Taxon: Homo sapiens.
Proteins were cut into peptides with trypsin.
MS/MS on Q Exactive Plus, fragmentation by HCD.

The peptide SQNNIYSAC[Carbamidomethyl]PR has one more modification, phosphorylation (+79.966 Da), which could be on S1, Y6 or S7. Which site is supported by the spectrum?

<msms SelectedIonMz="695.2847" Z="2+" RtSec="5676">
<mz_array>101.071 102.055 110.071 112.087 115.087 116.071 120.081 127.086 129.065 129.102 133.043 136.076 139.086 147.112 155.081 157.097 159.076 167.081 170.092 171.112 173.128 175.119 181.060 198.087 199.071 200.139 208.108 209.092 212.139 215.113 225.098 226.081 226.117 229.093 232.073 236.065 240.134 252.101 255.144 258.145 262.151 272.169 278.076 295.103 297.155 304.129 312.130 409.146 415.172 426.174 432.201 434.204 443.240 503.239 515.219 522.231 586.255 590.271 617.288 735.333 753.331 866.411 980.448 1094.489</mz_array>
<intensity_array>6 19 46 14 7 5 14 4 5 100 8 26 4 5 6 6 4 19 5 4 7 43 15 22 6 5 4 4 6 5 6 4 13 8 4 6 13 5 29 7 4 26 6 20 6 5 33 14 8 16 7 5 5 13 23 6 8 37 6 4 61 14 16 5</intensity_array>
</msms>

The site of modification is S1; the peptide is S[Phospho]QNNIYSAC[Carbamidomethyl]PR. Supporting ion data: y6 at 753.331, y7 at 866.411 and y8 at 980.448. Fit: S1, not Y6. A fit to y5 at 590.271, y6 at 753.331 and y8 at 980.448 is obtained with S1 and not with S7.

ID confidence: high, 99%
Labelled peaks:
101.071 → imm Q
112.087 → imm R-NH3
133.043 → imm C(cam)
136.076 → imm Y
159.076 → SA internal
175.119 → y1
198.087 → b2-H3PO4
229.093 → NN internal
232.073 → AC[Carbamidomethyl] internal
255.144 → y2-NH3
272.169 → y2
312.130 → b3-H3PO4
415.172 → y3-NH3
426.174 → b4-H3PO4
432.201 → y3
503.239 → y4
590.271 → y5
735.333 → y6-H2O
753.331 → y6
866.411 → y7
980.448 → y8
1094.489 → y9